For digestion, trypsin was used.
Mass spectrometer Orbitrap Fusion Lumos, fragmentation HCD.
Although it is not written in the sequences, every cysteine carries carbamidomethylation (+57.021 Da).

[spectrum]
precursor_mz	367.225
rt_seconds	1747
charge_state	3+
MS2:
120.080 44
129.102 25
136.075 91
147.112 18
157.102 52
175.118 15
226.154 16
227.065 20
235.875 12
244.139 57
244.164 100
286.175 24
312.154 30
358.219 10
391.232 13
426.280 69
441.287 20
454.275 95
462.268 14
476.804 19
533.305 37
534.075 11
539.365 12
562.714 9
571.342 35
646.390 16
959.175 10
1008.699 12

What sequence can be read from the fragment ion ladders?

The precursor ion (m/z 367.225, charge 3+) has a neutral mass of 1098.653 Da.

y ions in order from the C-terminus, measured from water plus a proton (19.018):
y1 147.112: +128.094 = K
y2 244.164: +97.052 = P
y3 391.232: +147.068 = F
y4 462.268: +71.036 = A
y5 533.305: +71.037 = A
y6 646.390: +113.085 = L/I
What remains between the final y ion and the whole peptide (MH+)? 453.27 = an unassigned stretch

The b ions, taken from the N-terminus, build up from a proton (1.007):
b2 244.139: +243.132 = tentatively D + K, or R + S, order unknown
b4 454.275: +210.136 = tentatively L/I + P, order unknown

Putting the steps together: [243.132 Da][210.136 Da]LAAFPK. This is not a full sequence. Read L as L or I.

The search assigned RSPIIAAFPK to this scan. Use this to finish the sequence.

The gap of 243.132 is RS, calculated 243.133.
The gap of 210.136 is PI, calculated 210.137.
Total: 1098.655 Da calculated, 1098.653 Da from the precursor.

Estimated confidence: very strong, 99%
Annotated peaks: immonium F = 120.080 | y1-H2O = 129.102 | y1 = 147.112 | y2-H2O = 226.154 | b2 = 244.139 | y2 = 244.164 | y3 = 391.232 | a4 = 426.280 | b4 = 454.275 | y4 = 462.268 | y5 = 533.305 | y6 = 646.390